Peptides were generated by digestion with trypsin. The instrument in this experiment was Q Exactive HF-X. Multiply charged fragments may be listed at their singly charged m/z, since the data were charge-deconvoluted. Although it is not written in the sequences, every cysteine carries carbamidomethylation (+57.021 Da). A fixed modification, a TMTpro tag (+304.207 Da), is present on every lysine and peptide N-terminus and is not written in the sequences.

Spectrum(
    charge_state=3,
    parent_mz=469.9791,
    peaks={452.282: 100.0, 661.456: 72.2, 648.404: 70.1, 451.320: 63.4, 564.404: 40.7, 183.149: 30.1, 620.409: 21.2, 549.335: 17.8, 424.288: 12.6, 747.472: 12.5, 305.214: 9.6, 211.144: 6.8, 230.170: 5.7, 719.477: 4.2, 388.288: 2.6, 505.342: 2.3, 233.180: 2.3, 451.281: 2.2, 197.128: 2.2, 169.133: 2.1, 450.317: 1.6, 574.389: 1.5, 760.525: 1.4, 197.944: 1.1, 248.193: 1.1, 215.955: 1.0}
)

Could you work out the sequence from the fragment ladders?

With a charge of 3+, the precursor at m/z 469.9791 amounts to 1406.915 Da as a neutral molecule.

y series read C-terminus first; origin at water plus a proton (19.018):
y1 451.320: +432.302 = K(+304.21)
y2 564.404: +113.084 = L/I
y3 661.456: +97.052 = P
y4 760.525: +99.069 = V
How far from the last y ion to MH+? 647.40 = an unread stretch

b series, read from the N-terminus, beginning at a proton (1.007):
b1 452.282: +451.275 = F with the terminal +304.21
b2 549.335: +97.053 = P
b3 648.404: +99.069 = V
b4 747.472: +99.068 = V
Step from the last b ion to MH+ less water: 642.44 = an unread stretch

matched_peptide = FPVVPLK; calculated_mass = 1406.915 Da. The steps do not tell L from I, so the letters chosen there are not shown by the ladders.

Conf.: 99%
Assigned peaks: b1 = 452.28, y3 = 661.46, b3 = 648.40, y1 = 451.32, y2 = 564.40, internal PL-CO = 183.15, a3 = 620.41, b2 = 549.34, a1 = 424.29, b4 = 747.47, whole tag = 305.21, internal PL = 211.14, a4 = 719.48, internal PV = 197.13, internal PV-CO = 169.13, y4 = 760.53